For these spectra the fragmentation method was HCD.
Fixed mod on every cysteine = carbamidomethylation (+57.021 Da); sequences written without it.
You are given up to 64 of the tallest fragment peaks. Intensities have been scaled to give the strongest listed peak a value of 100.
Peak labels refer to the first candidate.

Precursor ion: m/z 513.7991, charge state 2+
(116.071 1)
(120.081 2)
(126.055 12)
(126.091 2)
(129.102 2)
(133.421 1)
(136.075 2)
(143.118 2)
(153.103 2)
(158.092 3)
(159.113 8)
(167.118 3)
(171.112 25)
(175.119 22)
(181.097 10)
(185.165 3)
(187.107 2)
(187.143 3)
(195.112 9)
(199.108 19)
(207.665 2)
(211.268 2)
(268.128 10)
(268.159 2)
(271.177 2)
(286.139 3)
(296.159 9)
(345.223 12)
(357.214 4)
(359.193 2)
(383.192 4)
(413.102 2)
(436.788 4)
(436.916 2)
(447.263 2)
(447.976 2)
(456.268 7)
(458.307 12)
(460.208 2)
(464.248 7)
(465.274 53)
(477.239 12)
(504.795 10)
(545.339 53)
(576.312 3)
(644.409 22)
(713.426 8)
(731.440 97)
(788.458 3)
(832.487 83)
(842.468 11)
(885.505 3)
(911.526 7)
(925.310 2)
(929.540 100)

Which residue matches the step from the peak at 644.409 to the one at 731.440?
Observed difference: 87.031. Matching residue: serine (S). Residue mass: 87.032.

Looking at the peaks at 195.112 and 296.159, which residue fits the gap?
Observed difference: 101.047. Matching residue: threonine (T). Residue mass: 101.048.

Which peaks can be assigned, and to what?
143.118: int(LG-CO), 158.092: y1-NH3, 159.113: int(SV-CO), 167.118: a2, 171.112: int(LG), 175.119: y1, 181.097: int(PT-H2O), 187.107: int(SV), 195.112: b2, 199.108: int(PT), 268.128: int(PTS-H2O), 271.177: y2-NH3, 286.139: int(PTS), 296.159: b3, 345.223: y3, 357.214: y7-H2O++, 383.192: b4, 456.268: y9-H2O++, 458.307: y4, 464.248: b5-H2O, 465.274: y9++, 504.795: parent-H2O++, 545.339: y5, 644.409: y6, 713.426: y7-H2O, 731.440: y7, 832.487: y8, 911.526: y9-H2O, 929.540: y9

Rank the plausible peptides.
PPTSVSLGLR - 0.99